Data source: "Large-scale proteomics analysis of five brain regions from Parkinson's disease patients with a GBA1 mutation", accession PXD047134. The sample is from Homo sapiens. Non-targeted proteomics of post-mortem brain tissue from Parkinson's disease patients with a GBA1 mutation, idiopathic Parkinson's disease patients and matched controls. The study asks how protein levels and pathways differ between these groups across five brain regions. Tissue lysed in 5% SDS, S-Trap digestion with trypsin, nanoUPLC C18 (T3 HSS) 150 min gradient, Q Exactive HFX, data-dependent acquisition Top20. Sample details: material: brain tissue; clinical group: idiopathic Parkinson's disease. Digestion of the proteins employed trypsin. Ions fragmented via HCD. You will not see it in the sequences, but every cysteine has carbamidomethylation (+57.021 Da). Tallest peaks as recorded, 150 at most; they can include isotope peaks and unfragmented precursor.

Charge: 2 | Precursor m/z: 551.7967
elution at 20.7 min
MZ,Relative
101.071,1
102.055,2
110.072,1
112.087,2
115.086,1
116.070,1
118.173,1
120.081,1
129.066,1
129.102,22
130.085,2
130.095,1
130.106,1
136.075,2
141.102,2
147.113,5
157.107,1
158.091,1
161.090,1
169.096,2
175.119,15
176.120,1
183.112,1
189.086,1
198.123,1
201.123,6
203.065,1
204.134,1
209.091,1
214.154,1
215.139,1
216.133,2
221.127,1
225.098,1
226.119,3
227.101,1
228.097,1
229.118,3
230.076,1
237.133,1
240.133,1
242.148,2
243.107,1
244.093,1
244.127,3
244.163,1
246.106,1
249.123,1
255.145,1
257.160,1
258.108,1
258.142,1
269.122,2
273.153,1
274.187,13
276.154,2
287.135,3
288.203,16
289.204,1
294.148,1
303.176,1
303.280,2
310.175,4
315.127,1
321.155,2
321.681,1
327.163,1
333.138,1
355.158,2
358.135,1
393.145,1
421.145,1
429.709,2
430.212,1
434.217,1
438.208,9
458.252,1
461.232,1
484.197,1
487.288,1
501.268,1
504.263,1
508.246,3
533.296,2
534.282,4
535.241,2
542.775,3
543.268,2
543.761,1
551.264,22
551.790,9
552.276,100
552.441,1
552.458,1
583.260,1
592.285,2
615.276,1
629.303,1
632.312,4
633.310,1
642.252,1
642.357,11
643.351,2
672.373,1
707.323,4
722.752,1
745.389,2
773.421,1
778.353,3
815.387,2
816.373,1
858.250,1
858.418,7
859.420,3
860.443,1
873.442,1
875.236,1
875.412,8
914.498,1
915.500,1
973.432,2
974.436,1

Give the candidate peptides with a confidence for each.
TSGSKPAADIR - secure, 99%

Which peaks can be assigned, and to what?
175.12 [y1], 288.20 [y2], 273.15 [y5^2+], 642.36 [y6], 321.68 [y6^2+], 914.50 [y9], 501.27 [y10^2+], 189.09 [b2], 246.11 [b3], 333.14 [b4], 461.23 [b5], 815.39 [b9], 157.11 [y1-H2O], 158.09 [y1-NH3], 228.10 [b3-H2O], 315.13 [b4-H2O], 161.09 [a2], 551.79 [parent^2+], 240.13 [internal PAA], 258.11 [internal AAD], 355.16 [internal PAAD], 112.09 [immonium R-NH3], 176.12 [y1 isotope], 289.20 [y2 isotope], 915.50 [y9 isotope]

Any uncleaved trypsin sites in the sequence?
Zero missed sites.

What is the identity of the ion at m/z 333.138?
mz=333.138; ion=b4; description=the first 4 residues (TSGS), charge 1+

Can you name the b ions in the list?
b2, b3, b4, b5 and b9.